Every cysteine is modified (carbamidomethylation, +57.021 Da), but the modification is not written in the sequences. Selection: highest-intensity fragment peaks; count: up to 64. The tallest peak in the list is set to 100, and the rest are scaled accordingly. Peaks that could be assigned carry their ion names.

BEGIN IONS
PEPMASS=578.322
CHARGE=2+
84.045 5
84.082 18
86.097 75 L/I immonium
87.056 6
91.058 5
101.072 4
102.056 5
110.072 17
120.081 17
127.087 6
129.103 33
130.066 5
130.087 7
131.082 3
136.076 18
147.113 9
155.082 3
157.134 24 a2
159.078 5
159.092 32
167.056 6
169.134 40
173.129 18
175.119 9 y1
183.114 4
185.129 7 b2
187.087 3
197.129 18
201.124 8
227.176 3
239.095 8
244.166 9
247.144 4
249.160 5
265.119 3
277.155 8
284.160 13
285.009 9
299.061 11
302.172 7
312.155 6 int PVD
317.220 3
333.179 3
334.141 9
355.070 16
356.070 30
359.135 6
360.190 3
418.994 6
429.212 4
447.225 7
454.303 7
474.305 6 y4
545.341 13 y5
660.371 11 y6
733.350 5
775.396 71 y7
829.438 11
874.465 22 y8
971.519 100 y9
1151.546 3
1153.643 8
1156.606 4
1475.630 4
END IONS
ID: AIPVDDASIVR
Reliability: near certain, 99%
Formula: C50H86N14O17 | Bonds covered: 7 of 10 | Observed mass: 1154.629 Da | Residues whose order the peaks leave open: A1-I2, S8-V10

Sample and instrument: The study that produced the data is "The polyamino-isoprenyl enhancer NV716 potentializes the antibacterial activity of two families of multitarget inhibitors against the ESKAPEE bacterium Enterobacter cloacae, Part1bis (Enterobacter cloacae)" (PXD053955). The biological source of the sample is Enterobacter cloacae. Recorded for this sample: strain: ATCC 23355; material: cell lysate; extract: streptavidin enrichment of click-labelled proteins. Digestion: trypsin. Instrument used: Q Exactive Plus. The software merged each recognised isotope cluster into one peak at charge 1.